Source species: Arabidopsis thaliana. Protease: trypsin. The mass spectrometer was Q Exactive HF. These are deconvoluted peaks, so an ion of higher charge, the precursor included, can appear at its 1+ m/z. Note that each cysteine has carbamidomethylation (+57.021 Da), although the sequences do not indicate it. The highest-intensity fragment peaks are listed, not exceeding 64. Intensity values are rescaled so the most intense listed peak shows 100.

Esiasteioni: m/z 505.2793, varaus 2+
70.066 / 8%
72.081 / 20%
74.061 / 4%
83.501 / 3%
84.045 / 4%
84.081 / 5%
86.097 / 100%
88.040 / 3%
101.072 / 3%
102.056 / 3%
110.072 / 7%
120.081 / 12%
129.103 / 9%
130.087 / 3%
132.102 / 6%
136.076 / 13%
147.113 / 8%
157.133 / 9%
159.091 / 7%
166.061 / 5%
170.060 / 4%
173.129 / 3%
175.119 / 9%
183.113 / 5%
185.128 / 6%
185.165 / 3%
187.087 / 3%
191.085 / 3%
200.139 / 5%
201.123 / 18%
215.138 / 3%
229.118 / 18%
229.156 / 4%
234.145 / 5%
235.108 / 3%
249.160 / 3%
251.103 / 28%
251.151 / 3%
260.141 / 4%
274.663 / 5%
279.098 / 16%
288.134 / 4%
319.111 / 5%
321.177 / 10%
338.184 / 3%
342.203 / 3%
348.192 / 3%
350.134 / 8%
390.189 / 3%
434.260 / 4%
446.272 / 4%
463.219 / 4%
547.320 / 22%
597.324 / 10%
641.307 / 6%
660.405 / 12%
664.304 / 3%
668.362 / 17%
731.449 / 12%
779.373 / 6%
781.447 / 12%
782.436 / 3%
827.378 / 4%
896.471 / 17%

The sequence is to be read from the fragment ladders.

Given a precursor m/z of 505.2793 and a charge of 2+, the neutral mass equals 1008.544 Da.

y series (read from the C-terminus; start 19.018, water plus a proton):
y1 147.113: +128.095 = K
y2 234.145: +87.032 = S
y3 321.177: +87.032 = S
y4 434.260: +113.083 = L/I
y5 597.324: +163.064 = Y
y6 668.362: +71.038 = A
y7 781.447: +113.085 = L/I
y8 896.471: +115.024 = D
Remaining mass between the last y ion and MH+: 113.08 = L/I

From the N-terminus, the b series, with one proton (1.007) as its origin:
b2 229.118: +228.111 = possibly D + L/I, or E + V, or M + P
b3 342.203: +113.085 = L/I

The matched peptide is IDIAYLSSK, calculated mass 1008.549 Da. The mass differences alone cannot distinguish L from I.

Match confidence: good
Fragment matches:
147.113,y1
234.145,y2
321.177,y3
434.260,y4
597.324,y5
668.362,y6
781.447,y7
896.471,y8
229.118,b2
342.203,b3
129.103,y1-H2O
130.087,y1-NH3
201.123,a2
157.133,internal IA-CO
185.128,internal IA
235.108,internal AY
348.192,internal IAY
463.219,internal DIAY
84.081,immonium K-NH3
86.097,immonium L/I
88.040,immonium D
136.076,immonium Y